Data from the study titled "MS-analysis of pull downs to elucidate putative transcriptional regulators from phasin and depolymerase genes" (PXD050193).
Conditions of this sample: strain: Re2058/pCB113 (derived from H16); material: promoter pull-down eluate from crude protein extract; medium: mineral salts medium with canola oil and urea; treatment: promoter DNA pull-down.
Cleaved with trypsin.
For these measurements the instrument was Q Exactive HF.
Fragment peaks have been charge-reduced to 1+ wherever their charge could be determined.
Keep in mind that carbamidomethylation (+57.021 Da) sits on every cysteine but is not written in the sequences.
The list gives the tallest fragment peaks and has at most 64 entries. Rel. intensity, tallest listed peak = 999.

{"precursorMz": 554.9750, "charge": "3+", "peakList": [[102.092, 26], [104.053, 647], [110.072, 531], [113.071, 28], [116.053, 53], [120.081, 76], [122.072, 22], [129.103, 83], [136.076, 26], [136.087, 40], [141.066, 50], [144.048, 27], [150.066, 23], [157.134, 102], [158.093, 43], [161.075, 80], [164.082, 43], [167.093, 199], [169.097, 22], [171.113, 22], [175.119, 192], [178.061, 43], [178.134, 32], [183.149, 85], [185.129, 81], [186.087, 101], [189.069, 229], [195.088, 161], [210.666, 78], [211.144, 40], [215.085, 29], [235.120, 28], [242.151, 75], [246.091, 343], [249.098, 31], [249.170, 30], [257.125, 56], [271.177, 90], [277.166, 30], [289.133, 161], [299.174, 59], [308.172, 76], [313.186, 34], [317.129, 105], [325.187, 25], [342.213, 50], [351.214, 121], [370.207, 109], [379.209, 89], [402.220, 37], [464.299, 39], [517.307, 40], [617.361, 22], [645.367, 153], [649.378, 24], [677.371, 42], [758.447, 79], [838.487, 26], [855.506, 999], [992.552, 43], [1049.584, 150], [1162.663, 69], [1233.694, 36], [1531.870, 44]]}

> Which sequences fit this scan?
{"MGGAIALGHPLGATGAIR": "confident, 99%"}

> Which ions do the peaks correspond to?
175.119 is y1 +R, 517.307 is y5, 645.367 is y7 +GA, 758.447 is y8 +L, 855.506 is y9 +P, 992.552 is y10 +H, 1049.584 is y11 +G, 1162.663 is y12 +L, 1233.694 is y13 +A, 617.361 is y13^2, 1531.870 is y17, 189.069 is b2 +MG, 246.091 is b3 +G, 317.129 is b4 +A, 158.093 is y1-NH3, 271.177 is y2-NH3, 342.213 is y3-NH3, 838.487 is y9-NH3, 161.075 is a2, 289.133 is a4, 157.134 is internal AI-CO, 167.093 is internal GH-CO, 171.113 is internal LG, 183.149 is internal PL-CO, 185.129 is internal AI, 186.087 is internal GGA, 195.088 is internal GH, 211.144 is internal PL, 235.120 is internal HP, 242.151 is internal GAI, 299.174 is internal GGAI, 308.172 is internal LGH, 313.186 is internal GAIA, 379.209 is internal ALGH, 104.053 is imm. M, 110.072 is imm. H

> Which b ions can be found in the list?
b2, b3 and b4.

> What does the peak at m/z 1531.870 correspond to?
Peak m/z 1531.870 -> y17: the last 17 residues (GGAIALGHPLGATGAIR), charge 1+.